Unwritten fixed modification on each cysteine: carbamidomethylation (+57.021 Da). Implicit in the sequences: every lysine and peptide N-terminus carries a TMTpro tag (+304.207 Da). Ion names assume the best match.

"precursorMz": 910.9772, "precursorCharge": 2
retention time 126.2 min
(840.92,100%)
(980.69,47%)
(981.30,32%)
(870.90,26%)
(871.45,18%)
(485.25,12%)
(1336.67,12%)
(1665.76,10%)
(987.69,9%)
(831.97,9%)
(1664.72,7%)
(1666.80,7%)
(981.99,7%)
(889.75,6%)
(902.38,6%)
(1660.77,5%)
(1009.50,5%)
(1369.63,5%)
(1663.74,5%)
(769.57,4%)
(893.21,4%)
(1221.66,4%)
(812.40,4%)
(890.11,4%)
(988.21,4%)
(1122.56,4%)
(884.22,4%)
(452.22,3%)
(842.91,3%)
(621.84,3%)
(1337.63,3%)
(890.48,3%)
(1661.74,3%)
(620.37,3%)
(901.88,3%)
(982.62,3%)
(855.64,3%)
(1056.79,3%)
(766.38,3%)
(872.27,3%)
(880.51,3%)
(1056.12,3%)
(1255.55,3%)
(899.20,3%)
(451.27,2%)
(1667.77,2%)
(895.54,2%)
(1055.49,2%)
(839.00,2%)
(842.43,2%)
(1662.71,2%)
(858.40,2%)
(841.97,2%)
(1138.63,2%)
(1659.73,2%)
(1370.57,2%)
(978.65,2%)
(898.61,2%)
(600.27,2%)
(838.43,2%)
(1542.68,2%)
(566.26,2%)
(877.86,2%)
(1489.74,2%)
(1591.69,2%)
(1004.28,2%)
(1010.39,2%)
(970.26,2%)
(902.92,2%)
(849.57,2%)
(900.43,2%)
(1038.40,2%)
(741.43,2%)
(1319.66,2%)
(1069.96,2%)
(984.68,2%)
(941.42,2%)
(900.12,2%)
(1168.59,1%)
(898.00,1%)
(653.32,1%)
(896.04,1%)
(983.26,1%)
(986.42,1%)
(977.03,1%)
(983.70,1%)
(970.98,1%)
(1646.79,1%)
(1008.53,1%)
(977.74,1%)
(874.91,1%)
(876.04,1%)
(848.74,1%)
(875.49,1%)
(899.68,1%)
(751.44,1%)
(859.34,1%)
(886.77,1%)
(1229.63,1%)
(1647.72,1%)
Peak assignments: 452.22 b1; 485.25 y3; 600.27 y4; 766.38 b4; 812.40 y6; 880.51 b5; 1009.50 b6; 1010.39 b6 13C; 1055.49 y8; 1122.56 b7; 1221.66 b8; 1255.55 y10; 1336.67 b9; 1337.63 b9 13C; 1369.63 y11; 1370.57 y11 13C
Rank 1: FNSLNELVDFYR
P(correct): 0.90
PTMs: only the fixed ones
Formula: C78[13C]7H126N18[15N]2O24
Precursor error: -1.7 ppm
Cleavages seen: 8 of 11
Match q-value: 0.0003
Protein: GRB2-related adapter protein (GRAP, Q13588)
Measured neutral mass: 1819.940 Da

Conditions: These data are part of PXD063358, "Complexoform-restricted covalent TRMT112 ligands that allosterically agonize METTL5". The sample originates from Homo sapiens. Chemical proteomic (activity-based protein profiling) study of bicyclopyrrolidine acrylamide stereoprobes to find proteins they engage stereoselectively in human cancer cells, leading to a TRMT112 ligand that acts only in the METTL5 complex. These runs are fractions of one TMT multiplex from protein-directed ABPP in Ramos cells pretreated with non-alkyne competitors or DMSO and then with stereomatched alkyne probes. Experimental condition: strain: Ramos; material: cells; extract: streptavidin enrichment of probe-labelled proteins (protein-directed ABPP); method: TMT multiplex, MS3, Orbitrap; multiplexed conditions: DMSO or competitors FWG-1A, FWG-1B, FWG-2A, FWG-2B (50 µM, 3 h) followed by alkyne probes FWG-3A, FWG-3B, FWG-4A, FWG-4B (10 µM, 1 h); fraction: 09. Digested with trypsin. Peptides were fragmented with CID. Low-resolution MS/MS; allow 0.5 m/z on fragment masses.